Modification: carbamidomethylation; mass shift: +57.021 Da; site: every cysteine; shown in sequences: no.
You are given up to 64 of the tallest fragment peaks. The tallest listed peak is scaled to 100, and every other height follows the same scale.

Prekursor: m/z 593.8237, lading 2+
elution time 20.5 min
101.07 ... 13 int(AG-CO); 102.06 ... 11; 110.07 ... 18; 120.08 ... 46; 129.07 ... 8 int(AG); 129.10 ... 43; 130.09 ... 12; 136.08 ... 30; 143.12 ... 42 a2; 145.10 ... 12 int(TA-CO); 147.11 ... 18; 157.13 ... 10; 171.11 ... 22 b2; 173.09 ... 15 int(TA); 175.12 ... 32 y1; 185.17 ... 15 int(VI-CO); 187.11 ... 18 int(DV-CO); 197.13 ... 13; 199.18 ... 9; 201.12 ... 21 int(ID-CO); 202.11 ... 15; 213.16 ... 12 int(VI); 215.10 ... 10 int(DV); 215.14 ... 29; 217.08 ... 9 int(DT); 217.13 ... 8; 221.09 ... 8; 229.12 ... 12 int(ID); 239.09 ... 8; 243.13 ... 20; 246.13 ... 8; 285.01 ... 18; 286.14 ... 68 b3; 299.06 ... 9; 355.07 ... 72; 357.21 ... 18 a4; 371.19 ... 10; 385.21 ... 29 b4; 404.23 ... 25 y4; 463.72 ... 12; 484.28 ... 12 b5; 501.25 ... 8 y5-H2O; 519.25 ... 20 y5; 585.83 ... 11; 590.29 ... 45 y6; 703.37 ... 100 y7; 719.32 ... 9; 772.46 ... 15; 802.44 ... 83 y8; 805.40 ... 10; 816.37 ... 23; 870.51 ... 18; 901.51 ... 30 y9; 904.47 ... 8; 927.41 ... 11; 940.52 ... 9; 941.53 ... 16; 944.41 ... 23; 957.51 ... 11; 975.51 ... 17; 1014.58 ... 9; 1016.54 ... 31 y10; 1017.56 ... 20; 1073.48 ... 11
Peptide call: GIDVVIADTAGR, 0.99
Molecular formula: C50H87N15O18
Calculated monoisotopic mass: 1185.6354 Da
Error: -2.1 ppm
Share of listed intensity explained: 52%
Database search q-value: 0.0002
Precursor neutral mass: 1185.633 Da
Order not fixed by the main ion series: G1-I2, T9-G11

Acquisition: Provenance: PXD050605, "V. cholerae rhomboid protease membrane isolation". The sample was obtained from Vibrio cholerae O1 biovar El Tor str. N16961. Sample details: strain: N16961; material: membrane fraction; fraction: gel band 10. The enzyme used for digestion was trypsin. Acquisition was done on Orbitrap Fusion Lumos.